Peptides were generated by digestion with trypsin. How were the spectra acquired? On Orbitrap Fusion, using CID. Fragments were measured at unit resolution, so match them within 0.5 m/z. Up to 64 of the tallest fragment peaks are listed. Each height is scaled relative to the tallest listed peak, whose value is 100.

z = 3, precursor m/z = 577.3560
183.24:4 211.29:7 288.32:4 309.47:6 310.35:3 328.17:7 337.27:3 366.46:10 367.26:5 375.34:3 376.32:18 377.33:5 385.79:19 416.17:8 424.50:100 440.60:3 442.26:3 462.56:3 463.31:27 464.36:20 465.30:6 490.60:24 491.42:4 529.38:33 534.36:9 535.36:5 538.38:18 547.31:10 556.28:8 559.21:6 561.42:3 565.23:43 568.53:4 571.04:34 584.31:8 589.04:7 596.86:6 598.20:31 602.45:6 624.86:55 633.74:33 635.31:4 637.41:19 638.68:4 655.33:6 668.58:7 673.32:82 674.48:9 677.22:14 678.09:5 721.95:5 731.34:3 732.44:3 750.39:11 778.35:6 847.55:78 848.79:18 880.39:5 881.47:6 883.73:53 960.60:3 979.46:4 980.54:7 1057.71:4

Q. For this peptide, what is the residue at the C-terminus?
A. Arginine, symbol R.

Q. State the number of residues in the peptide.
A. 14 residues long.

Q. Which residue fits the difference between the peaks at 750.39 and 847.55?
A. The separation is 97.16, consistent with proline (P) at residue mass 97.05.

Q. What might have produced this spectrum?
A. (tmt)-ADVSAPLPLVLHLR
Certainty: 0.99

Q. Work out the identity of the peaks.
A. y2 (288.32) | b6²⁺ (385.79) | b2 (416.17) | y7²⁺ (424.50) | b7²⁺ (442.26) | b8²⁺ (490.60) | y9²⁺ (529.38) | y4 (538.38) | b9²⁺ (547.31) | y10²⁺ (565.23) | b4-H2O (584.31) | b10²⁺ (596.86) | b4 (602.45) | y5 (637.41) | b5-H2O (655.33) | b5 (673.32) | b5 M+1 (674.48) | b12²⁺ (721.95) | y6-H2O (732.44) | y6 (750.39) | y7 (847.55) | y8 (960.60) | b8 (980.54) | y9 (1057.71)